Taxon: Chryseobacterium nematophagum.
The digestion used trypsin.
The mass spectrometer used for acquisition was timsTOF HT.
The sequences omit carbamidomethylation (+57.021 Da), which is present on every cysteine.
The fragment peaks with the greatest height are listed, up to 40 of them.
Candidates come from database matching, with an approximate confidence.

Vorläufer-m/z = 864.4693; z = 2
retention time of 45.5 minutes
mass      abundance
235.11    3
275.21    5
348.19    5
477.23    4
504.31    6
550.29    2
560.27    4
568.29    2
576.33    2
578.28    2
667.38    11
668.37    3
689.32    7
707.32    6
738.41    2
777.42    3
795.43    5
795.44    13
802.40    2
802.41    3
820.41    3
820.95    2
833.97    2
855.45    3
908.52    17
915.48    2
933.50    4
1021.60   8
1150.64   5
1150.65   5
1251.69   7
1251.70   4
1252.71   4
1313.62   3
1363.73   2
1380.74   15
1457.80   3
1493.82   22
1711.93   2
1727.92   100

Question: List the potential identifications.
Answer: SFIETELLQYTQKK
Confidence in the match: firm, 99%

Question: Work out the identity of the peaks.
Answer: {"235.11": "b2", "275.21": "y2", "348.19": "b3", "477.23": "b4", "504.31": "y4", "550.29": "a5", "560.27": "b5-H2O", "578.28": "b5", "667.38": "y5", "689.32": "b6-H2O", "707.32": "b6", "738.41": "y12-H2O(2+)", "777.42": "y6-H2O", "795.44": "y6", "802.40": "b7-H2O", "820.41": "b7", "820.95": "y13(2+)", "855.45": "parent-H2O(2+)", "908.52": "y7", "915.48": "b8-H2O", "933.50": "b8", "1021.60": "y8", "1150.64": "y9", "1251.69": "y10", "1252.71": "y10 isotope", "1363.73": "y11-NH3", "1380.74": "y11", "1493.82": "y12", "1727.92": "parent"}

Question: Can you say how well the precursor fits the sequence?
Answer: By calculation the m/z is 864.4644, which means an error of +5.7 ppm.

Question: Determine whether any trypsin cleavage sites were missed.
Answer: Missed sites: 1, after K13.